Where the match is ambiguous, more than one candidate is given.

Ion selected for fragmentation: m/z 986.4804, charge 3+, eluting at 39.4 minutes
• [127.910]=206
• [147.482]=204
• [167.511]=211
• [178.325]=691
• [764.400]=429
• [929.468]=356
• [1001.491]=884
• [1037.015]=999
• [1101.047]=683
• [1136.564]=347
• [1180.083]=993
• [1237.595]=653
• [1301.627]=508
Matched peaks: 764.400 y16(2+), 929.468 y20(2+), 1001.491 y22(2+) +GS, 1037.015 y23(2+) +A, 1101.047 y24(2+) +Q, 1136.564 y25(2+) +A, 1180.083 y26(2+) +S, 1237.595 y27(2+) +D, 1301.627 y29(2+) +GA
What it could be:
#1 LGAGGGADSAQAGSSAATPVEASSPASSVAGGRR: high
Modified residues: none | Chemical formula: C118H197N41O48 | Bond coverage: 9 of 33 | Neutral mass: 2956.419 Da

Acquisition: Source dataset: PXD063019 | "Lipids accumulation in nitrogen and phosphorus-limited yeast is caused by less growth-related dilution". The study covers Yarrowia lipolytica and Rhodotorula toruloides. Protein digestion was performed with trypsin. The experiment used HCD for fragmentation.